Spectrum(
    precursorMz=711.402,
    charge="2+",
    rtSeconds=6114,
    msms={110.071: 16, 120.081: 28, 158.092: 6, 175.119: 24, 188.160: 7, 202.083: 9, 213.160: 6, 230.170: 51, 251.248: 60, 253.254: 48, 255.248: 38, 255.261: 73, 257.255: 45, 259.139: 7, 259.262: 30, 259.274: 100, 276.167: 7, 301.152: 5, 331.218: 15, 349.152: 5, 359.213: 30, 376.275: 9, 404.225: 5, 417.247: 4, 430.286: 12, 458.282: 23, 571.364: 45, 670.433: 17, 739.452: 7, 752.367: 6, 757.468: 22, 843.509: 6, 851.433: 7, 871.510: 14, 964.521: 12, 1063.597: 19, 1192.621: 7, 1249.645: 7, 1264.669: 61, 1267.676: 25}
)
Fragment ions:
ion	m/z
imm(F)	120.081
y1-NH3	158.092
y1	175.119
intact tag	230.170
y2-NH3	259.139
y2	276.167
internal VSN	301.152
a1	331.218
internal SNF	349.152
b1	359.213
y3	404.225
a2	430.286
b2	458.282
b3	571.364
b4	670.433
b5-H2O	739.452
y6	752.367
b5	757.468
a6	843.509
y7	851.433
b6	871.510
y8	964.521
y9	1063.597
Call: [TMT6plex]-EVLVSNFQTR, 99%
PTMs: a TMT 6/10/11-plex tag on the N-terminus
Molecular formula: C60[13C]4H105N16[15N]O19
Calculated mass: 1420.7877 Da
Explained intensity: 41%
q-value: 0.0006
Protein match: Neuronal guanine nucleotide exchange factor (MGAL_10B087462, A0A8B6H6B5)
Residues: 326-335
Neutral mass: 1420.789 Da
Stretches of unproven order: none

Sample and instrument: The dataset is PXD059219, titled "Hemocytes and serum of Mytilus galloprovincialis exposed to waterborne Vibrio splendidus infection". organism=Mytilus galloprovincialis. Sample details: run type: fraction series; material: hemocytes; tmt mix: 5 control and 5 Vibrio splendidus infected pools; fraction: high pH fraction 5. Cleavage enzyme: trypsin. Instrument used: LTQ Orbitrap Elite.